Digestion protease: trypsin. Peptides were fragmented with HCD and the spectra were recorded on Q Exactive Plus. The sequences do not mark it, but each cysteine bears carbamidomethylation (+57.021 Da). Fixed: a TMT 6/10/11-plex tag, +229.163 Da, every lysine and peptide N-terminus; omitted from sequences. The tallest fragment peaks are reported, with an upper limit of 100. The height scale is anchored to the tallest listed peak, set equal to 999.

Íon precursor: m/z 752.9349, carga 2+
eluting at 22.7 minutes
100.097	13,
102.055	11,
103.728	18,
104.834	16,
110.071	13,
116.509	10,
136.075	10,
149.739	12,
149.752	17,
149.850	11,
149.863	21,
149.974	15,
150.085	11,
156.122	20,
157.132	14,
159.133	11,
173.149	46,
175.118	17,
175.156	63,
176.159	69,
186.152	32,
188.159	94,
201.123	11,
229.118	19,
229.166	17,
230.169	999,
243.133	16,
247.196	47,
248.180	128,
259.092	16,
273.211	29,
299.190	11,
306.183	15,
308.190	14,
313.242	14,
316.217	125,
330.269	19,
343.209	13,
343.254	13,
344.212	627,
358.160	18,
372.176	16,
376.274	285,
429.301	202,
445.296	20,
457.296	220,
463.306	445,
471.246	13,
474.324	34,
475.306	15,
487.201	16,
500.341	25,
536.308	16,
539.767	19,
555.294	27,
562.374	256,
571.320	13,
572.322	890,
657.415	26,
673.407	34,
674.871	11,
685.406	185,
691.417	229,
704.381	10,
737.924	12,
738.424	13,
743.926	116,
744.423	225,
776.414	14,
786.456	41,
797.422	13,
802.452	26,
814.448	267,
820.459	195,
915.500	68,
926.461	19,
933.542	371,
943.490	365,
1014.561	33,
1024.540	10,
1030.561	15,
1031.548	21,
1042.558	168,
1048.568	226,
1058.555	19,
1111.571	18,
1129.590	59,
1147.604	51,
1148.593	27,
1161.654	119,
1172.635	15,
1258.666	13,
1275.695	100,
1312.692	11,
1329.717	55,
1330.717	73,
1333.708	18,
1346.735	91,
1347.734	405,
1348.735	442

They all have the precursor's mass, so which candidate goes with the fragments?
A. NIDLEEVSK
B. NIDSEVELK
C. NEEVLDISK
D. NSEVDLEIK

A (NIDLEEVSK). Series b and y, matched ions: 16 for A, 8 for B, 8 for C and 4 for D.

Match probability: 99%
Fragment assignments: 102.055 immonium E; 201.123 int. ID-CO; 229.118 int. ID; 230.169 whole tag; 243.133 int. LE; 259.092 int. EE; 316.217 a1; 344.212 b1; 358.160 int. DLE; 372.176 int. LEE; 376.274 y1; 429.301 a2; 445.296 y2-H2O; 457.296 b2; 463.306 y2; 471.246 int. IDLE; 487.201 int. DLEE; 555.294 b3-NH3; 562.374 y3; 572.322 b3; 657.415 a4; 673.407 y4-H2O; 685.406 b4; 691.417 y4; 743.926 p-H2O(2+); 744.423 p-NH3(2+); 786.456 a5; 797.422 b5-NH3; 802.452 y5-H2O; 814.448 b5; 820.459 y5; 915.500 a6; 926.461 b6-NH3; 933.542 y6; 943.490 b6; 1014.561 a7; 1024.540 b7-H2O; 1030.561 y7-H2O; 1031.548 y7-NH3; 1042.558 b7; 1048.568 y7; 1111.571 b8-H2O; 1129.590 b8; 1161.654 y8